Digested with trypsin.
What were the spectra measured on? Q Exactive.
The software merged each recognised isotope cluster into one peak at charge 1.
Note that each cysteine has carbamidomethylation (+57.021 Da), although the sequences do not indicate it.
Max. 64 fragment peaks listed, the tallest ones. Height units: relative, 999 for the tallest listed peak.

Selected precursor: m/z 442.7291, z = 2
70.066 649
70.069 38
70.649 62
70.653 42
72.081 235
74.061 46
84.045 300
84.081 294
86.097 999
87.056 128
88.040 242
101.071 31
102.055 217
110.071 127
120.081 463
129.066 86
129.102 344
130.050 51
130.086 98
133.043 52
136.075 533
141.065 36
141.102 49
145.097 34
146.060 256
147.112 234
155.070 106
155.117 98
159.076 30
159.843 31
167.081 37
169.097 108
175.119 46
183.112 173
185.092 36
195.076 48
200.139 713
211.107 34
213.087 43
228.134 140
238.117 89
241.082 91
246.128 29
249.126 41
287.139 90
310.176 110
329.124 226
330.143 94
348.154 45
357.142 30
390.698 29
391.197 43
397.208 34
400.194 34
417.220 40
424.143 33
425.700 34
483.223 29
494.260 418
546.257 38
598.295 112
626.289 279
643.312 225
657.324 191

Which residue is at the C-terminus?
Lysine [K].

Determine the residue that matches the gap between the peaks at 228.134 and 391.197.
The match is tyrosine (Y): gap 163.063, residue mass 163.063.

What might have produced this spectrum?
1. NLYPSYK (prob. 99%)

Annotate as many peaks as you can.
147.112: y1 | 310.176: y2 | 397.208: y3 | 494.260: y4 | 657.324: y5 | 228.134: b2 | 391.197: b3 | 129.102: y1-H2O | 130.086: y1-NH3 | 211.107: b2-NH3 | 87.056: a1 | 200.139: a2 | 167.081: int PS-H2O | 185.092: int PS | 330.143: int YPS-H2O | 348.154: int YPS | 70.066: imm P | 84.081: imm K-NH3 | 86.097: imm L/I | 136.075: imm Y

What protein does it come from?
Guanine deaminase (GDA, Q9Y2T3), residues 253 to 259.

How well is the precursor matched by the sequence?
m/z (calc) = 442.7293; error = -0.4 ppm.

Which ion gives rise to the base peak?
m/z 86.097 represents imm L/I, namely the immonium ion of leucine or isoleucine.